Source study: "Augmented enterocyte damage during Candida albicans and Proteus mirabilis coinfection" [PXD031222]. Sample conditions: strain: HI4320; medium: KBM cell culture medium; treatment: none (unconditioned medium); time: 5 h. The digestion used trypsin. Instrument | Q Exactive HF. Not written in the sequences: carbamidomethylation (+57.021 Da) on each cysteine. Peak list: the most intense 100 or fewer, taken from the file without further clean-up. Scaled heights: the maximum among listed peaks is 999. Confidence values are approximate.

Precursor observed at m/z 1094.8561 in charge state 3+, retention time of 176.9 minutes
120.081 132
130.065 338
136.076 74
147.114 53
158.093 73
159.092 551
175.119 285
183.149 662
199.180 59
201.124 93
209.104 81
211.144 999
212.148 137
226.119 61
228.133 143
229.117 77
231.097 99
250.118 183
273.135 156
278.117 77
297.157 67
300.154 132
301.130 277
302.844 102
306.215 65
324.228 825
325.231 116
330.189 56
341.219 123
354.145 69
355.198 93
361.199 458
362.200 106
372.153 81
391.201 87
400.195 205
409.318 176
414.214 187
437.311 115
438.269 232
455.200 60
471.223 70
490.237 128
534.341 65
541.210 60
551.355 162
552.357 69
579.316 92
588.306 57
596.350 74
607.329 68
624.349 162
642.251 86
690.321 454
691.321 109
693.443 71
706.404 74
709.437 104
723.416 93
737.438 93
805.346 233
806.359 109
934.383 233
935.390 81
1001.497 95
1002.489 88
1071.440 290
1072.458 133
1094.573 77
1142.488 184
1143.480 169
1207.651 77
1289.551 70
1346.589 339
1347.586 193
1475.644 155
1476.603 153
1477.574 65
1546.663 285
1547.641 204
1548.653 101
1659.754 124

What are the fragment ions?
mz,ion
175.119,y(1) +R
361.199,y(2) +W
490.237,y(3) +E
690.321,y(5) +AE
805.346,y(6) +D
934.383,y(7) +E
1071.440,y(8) +H
1142.488,y(9) +A
1289.551,y(10) +F
1346.589,y(11) +G
1475.644,y(12) +E
1546.663,y(13) +A
1659.754,y(14) +I
211.144,b(2) +IP
324.228,b(3) +L
437.311,b(4) +I
551.355,b(5) +N
737.438,b(6) +W
1207.651,b(11)
158.093,y(1)-17
306.215,b(3)-18
183.149,a(2)
409.318,a(4)
709.437,a(6)
209.104,int. AH
228.133,int. IN
231.097,int. TE
273.135,int. NW-28
301.130,int. NW
341.219,int. LIN
372.153,int. QAGD
400.195,int. NWV
414.214,int. INW
438.269,int. PLIN
624.349,int. PLINW
723.416,int. PLINWV
120.081,imm(F)
159.092,imm(W)
212.148,b(2) 13C
325.231,b(3) 13C
362.200,y(2) 13C
552.357,b(5) 13C
691.321,y(5) 13C
935.390,y(7) 13C
1347.586,y(11) 13C

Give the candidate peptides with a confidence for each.
1. IPLINWVQAGDWTEIAEGFAHEDAEEWR - 99%

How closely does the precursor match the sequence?
Since the calculated m/z is 1094.8545, the error works out to +1.4 ppm.

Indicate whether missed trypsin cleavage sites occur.
There are none.

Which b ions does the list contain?
b2, b3, b4, b5, b6 and b11.

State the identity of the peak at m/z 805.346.
m/z 805.346, ion y(6), the last 6 residues (DAEEWR), charge 1+.